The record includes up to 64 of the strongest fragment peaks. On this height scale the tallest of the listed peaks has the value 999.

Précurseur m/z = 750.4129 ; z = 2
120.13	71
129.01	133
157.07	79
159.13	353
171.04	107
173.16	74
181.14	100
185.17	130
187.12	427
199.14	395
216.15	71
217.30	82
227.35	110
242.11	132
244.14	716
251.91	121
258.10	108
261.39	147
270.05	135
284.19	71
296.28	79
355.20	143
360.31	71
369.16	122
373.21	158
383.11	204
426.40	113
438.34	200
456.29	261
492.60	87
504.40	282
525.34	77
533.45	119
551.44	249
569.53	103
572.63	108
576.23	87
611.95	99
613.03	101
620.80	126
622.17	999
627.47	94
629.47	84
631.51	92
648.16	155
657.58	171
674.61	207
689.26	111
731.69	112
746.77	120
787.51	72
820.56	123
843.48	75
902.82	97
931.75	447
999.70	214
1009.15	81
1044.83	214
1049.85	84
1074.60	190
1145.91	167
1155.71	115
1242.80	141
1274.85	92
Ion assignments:
120.13,immonium F
159.13,a2
187.12,b2
244.14,y2
258.10,b3
355.20,b4
438.34,b5-H2O or y4-H2O
456.29,y4 or b5
551.44,b6-H2O
569.53,b6
622.17,y12²⁺
657.58,y13²⁺ or y6-NH3
674.61,y6
787.51,y7
931.75,y9
1044.83,y10 or b11
1145.91,y11
1242.80,y12
Assignment: SVAPTIGSIFAPDPK (confident, 99%)
Formula: C69H110N16O21 | Theoretical neutral mass: 1498.8031 Da | Bonds covered: 7 of 14 | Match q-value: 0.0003

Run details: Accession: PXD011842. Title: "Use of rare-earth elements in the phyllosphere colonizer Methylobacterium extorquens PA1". Derived from Methylorubrum extorquens PA1. Sample details: strain: PA1; material: bacterial cells. The peptides come from proteins digested with trypsin. Acquisition: HCD on Orbitrap Fusion. Fragment tolerance: 0.5 m/z.